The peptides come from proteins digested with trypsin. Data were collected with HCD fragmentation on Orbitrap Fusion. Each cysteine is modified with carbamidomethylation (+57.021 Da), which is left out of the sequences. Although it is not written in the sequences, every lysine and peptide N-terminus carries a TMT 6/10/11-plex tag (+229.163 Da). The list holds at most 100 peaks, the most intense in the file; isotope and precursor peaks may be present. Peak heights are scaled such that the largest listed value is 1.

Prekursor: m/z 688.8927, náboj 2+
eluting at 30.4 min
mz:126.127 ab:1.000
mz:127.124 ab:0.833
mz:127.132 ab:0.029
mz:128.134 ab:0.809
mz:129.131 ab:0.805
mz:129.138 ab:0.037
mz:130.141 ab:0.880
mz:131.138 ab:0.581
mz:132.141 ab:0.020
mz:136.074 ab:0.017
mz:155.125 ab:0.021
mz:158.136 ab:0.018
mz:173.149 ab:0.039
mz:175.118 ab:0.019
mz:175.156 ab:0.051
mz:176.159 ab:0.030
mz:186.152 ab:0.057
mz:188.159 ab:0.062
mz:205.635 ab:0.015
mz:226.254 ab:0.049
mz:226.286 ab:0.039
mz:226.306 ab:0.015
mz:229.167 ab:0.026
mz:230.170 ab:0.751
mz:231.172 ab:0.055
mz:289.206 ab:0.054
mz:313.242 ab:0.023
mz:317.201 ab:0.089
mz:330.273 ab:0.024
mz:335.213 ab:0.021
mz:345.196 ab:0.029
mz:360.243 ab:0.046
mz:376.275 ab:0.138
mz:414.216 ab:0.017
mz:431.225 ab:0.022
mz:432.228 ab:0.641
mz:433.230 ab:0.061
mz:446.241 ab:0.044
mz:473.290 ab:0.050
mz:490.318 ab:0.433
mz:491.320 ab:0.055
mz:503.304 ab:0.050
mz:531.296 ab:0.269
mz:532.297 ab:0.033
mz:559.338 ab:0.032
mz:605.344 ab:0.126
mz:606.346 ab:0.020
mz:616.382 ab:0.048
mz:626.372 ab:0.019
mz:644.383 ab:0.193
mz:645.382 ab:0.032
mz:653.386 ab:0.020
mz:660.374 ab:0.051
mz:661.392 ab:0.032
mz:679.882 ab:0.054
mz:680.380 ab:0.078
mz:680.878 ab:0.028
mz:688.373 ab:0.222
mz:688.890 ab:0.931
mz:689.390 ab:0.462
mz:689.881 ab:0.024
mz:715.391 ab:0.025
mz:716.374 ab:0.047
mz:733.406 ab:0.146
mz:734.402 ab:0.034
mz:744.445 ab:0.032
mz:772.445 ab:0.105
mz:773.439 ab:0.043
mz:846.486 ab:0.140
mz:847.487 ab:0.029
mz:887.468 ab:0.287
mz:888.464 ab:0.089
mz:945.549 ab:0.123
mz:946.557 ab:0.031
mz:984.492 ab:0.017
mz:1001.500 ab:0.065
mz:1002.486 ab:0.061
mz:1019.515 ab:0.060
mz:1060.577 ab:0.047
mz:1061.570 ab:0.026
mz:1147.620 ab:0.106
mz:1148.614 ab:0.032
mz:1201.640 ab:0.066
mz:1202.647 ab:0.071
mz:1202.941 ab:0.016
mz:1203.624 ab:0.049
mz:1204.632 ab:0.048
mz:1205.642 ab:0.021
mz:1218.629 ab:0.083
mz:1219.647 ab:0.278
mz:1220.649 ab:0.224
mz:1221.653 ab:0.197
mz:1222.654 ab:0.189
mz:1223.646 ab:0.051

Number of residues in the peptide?
8 amino acid residues.

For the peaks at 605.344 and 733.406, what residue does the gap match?
With a residue mass of 128.059, glutamine (Q) matches the gap of 128.062.

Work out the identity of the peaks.
reporter ion (126.127), reporter ion (127.124), reporter ion (127.132), reporter ion (128.134), reporter ion (129.131), reporter ion (129.138), reporter ion (130.141), reporter ion (131.138), reporter ion isotope (132.141), cleaved tag (230.170), cleaved tag isotope (231.172), a1 (289.206), b1 (317.201), y1 (376.275), b2-H2O (414.216), b2 (432.228), b2 isotope (433.230), y6^2+ (473.290), y2 (490.318), y2 isotope (491.320), a3 (503.304), b3 (531.296), b3 isotope (532.297), y3 (605.344), y3 isotope (606.346), a4 (616.382), b4-H2O (626.372), b4 (644.383), b4 isotope (645.382), precursor-H2O^2+ (679.882), precursor-NH3^2+ (680.380), precursor-NH3^2+ isotope (680.878), precursor^2+ (688.890), precursor^2+ isotope (689.390), y4-H2O (715.391), y4-NH3 (716.374), y4 (733.406), a5 (744.445), b5 (772.445), y5 (846.486), y5 isotope (847.487), b6 (887.468), b6 isotope (888.464), y6 (945.549), y6 isotope (946.557), b7-NH3 (984.492), b7 (1001.500), y7 (1060.577)

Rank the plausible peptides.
{"SDVLQDNK": "confident, 99%"}

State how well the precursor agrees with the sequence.
Theoretical m/z = 688.8929, thus error = -0.3 ppm.

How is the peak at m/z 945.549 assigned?
The signal at m/z 945.549 is annotated y6: the last 6 residues (VLQDNK), charge 1+.

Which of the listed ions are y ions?
y1, y2, y3, y4, y5, y6 and y7.